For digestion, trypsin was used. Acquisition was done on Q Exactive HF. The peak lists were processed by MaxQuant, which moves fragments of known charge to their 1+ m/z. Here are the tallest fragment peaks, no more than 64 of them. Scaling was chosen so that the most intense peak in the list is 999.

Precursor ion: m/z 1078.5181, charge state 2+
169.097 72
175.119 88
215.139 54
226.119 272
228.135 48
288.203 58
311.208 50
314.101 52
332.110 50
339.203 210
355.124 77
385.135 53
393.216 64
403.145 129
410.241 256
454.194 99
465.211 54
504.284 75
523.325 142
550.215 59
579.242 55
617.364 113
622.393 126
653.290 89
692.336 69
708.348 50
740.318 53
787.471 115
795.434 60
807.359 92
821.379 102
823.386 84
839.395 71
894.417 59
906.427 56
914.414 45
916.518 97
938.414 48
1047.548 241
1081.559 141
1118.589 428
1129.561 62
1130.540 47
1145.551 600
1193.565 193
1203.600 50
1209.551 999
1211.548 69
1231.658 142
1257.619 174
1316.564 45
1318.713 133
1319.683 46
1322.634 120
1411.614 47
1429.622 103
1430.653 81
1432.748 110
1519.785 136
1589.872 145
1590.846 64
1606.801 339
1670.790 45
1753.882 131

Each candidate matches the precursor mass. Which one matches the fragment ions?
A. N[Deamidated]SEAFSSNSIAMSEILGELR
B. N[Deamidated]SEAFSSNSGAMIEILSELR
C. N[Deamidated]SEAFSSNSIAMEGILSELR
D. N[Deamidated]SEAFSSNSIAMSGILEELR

Answer: C (N[Deamidated]SEAFSSNSIAMEGILSELR). The number of matched b and y ions is 14 for A, 13 for B, 17 for C and 14 for D.

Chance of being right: 0.95
Peak annotations:
y(1) 175.119
y(2) 288.203
b(3)-H2O 314.101
b(3) 332.110
b(4)-H2O 385.135
b(4) 403.145
y(4) 504.284
b(5) 550.215
y(5) 617.364
y(7) 787.471
y(8) 916.518
y(9) 1047.548
y(10) 1118.589
y(11) 1231.658
y(12) 1318.713
y(13) 1432.748
y(14) 1519.785
y(15) 1606.801
y(16) 1753.882